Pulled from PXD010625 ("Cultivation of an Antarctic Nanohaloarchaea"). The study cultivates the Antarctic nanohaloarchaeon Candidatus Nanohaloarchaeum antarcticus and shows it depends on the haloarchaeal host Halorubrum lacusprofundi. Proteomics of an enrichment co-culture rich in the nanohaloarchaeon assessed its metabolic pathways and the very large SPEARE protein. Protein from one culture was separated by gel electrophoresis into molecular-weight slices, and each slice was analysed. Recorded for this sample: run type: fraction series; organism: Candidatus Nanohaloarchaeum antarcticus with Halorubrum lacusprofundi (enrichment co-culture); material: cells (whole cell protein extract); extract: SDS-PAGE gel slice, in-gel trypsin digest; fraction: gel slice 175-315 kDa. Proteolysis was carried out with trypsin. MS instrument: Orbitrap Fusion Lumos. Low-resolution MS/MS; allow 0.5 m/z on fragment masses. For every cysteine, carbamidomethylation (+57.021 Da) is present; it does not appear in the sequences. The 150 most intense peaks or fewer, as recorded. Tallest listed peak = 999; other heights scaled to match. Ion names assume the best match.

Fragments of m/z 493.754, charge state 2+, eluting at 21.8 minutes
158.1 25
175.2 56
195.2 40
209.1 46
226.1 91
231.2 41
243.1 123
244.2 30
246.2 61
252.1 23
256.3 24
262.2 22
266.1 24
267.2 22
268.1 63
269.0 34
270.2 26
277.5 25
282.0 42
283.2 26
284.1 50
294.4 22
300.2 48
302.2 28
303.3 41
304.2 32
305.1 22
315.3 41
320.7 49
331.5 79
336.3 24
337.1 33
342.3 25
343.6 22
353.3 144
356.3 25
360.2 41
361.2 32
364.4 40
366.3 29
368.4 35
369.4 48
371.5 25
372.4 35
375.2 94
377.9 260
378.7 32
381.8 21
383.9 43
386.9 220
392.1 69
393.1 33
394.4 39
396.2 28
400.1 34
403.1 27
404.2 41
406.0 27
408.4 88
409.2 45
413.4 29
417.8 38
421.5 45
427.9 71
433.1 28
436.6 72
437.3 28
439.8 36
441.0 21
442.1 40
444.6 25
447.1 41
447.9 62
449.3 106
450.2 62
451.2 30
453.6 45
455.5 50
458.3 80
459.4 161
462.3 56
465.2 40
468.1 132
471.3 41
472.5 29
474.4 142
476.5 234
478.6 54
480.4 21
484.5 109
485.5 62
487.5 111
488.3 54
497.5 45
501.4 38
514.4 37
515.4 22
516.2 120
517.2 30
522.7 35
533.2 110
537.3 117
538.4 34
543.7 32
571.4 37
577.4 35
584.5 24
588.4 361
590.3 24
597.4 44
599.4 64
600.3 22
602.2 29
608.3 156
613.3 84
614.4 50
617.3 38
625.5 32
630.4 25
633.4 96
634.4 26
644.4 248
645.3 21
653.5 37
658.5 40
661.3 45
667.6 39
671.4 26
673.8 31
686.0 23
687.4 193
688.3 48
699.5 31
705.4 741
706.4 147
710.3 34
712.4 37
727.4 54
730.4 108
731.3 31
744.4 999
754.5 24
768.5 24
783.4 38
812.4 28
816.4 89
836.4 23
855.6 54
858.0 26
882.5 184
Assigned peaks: [(175.2, "y1"), (226.1, "b2-NH3"), (243.1, "b2"), (246.2, "y2"), (300.2, "b3"), (375.2, "y3"), (474.4, "y4"), (588.4, "y5"), (687.4, "y6"), (688.3, "y6+i"), (744.4, "y7"), (812.4, "b8")]
Top candidate: NQGVNVEAR - 99%
Mods: none
Molecular formula: C39H67N15O15
Neutral mass: 985.493 Da
Order not shown by the fragments: N1-Q2